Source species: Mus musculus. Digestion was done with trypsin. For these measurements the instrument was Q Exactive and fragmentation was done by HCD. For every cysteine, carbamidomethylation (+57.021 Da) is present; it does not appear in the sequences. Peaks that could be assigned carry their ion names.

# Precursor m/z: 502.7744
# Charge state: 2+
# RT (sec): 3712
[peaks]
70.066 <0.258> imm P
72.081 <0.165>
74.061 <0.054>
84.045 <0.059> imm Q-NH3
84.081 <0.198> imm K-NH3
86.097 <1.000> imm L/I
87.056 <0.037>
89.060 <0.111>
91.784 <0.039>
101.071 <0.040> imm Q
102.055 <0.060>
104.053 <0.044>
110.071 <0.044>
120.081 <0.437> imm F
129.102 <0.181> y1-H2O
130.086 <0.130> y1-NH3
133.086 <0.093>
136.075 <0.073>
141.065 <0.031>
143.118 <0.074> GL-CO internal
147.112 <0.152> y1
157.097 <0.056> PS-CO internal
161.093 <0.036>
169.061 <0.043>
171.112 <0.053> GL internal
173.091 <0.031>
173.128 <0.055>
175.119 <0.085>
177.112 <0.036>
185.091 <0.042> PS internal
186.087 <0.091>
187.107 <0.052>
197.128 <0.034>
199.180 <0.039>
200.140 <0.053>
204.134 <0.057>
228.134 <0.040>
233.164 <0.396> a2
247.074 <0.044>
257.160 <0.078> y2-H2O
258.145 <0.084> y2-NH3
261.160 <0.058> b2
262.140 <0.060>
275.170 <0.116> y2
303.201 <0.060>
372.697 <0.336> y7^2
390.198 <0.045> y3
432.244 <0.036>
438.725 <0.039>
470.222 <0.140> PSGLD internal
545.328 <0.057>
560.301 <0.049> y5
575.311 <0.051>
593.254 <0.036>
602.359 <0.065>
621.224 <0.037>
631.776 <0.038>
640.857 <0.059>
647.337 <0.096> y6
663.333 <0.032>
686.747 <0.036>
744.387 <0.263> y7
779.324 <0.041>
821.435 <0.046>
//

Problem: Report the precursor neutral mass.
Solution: Mass (neutral) 1003.534 Da, computed as (m/z − 1.00728) × 2.

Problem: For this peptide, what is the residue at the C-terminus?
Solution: Lysine, K.

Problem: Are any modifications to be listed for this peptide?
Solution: Negative.

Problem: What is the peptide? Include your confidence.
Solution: LFPSGLDQK [0.99]

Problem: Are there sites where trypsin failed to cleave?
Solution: No, none.

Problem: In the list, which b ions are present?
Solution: b2.

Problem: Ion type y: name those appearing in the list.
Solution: y1, y2, y3, y5, y6 and y7.

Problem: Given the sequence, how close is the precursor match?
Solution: m/z (calc) = 502.7742; error = +0.4 ppm.